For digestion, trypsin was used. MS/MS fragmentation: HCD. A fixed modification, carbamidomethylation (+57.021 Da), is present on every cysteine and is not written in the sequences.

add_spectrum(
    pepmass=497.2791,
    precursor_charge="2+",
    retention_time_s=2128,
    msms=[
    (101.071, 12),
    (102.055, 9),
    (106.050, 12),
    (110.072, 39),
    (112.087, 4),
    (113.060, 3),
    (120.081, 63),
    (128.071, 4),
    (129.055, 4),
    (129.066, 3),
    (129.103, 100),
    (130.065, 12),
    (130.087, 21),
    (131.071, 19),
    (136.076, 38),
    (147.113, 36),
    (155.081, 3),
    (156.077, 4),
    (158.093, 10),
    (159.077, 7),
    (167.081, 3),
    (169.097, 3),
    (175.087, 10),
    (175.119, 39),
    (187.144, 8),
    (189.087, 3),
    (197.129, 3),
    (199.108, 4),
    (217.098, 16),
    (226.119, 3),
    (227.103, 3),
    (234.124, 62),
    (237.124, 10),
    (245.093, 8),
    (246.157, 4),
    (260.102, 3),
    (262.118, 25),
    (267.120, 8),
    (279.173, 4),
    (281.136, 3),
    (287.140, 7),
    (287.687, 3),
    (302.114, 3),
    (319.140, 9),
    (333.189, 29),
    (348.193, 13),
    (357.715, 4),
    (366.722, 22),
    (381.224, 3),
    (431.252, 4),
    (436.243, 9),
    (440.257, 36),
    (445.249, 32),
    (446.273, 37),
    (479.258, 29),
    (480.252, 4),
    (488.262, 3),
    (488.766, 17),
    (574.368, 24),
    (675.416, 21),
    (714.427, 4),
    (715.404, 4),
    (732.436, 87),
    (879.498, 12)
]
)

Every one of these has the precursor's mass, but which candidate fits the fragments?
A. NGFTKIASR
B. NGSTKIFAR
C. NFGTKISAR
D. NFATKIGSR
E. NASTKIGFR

C
Series b and y, matched ions: 9 for A, 4 for B, 13 for C, 6 for D and 3 for E.

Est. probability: 0.99
Ion assignments: Imm-R-NH3 at 112.087; Imm-F at 120.081; y1-NH3 at 158.093; GT internal at 159.077; y1 at 175.119; a2 at 234.124; b2-NH3 at 245.093; y2 at 246.157; b2 at 262.118; y5-NH3++ at 279.173; y5++ at 287.687; b3-NH3 at 302.114; b3 at 319.140; y3 at 333.189; y7-H2O++ at 357.715; y7++ at 366.722; y8-H2O++ at 431.252; y8++ at 440.257; y4 at 446.273; precursor-NH3++ at 488.766; y5 at 574.368; y6 at 675.416; y7-H2O at 714.427; y7-NH3 at 715.404; y7 at 732.436; y8 at 879.498